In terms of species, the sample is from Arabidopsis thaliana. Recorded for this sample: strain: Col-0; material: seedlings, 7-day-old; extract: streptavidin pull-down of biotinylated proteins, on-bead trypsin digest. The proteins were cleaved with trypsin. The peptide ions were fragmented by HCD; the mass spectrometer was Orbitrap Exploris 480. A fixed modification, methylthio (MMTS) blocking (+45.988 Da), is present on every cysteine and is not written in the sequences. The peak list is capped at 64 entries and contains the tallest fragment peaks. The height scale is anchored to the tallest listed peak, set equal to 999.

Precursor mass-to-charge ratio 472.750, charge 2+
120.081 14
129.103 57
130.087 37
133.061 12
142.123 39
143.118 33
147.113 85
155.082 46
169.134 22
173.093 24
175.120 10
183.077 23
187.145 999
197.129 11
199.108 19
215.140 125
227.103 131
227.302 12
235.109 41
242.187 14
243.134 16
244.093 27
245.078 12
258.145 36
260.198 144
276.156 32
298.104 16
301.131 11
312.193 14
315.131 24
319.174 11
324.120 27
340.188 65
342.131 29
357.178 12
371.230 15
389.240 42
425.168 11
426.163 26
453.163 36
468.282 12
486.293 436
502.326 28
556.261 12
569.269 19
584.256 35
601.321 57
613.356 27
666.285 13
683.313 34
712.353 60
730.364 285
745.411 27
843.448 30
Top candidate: TIEDPEIK (prob. 99%)
Mods: none
Theoretical neutral mass: 943.4862 Da
Matched intensity: 79%
From protein: ERBB-3 BINDING PROTEIN 1 (EBP1, Q96327)
Protein positions: 342-349
Species: Arabidopsis thaliana
Ions assigned: 187.145 a2, 486.293 y4, 730.364 y6, 260.198 y2, 227.103 int. PE, 215.140 b2, 147.113 y1, 340.188 int. PEI, 712.353 y6-H2O, 601.321 y5, 129.103 y1-H2O, 389.240 y3, 130.087 y1-NH3, 843.448 y7, 342.131 int. EDP, 324.120 int. EDP-H2O, 199.108 int. PE-CO, 243.134 int. IE, 371.230 y3-H2O, 242.187 y2-H2O, 556.261 b5, 468.282 y4-H2O, 245.078 int. ED, 197.129 b2-H2O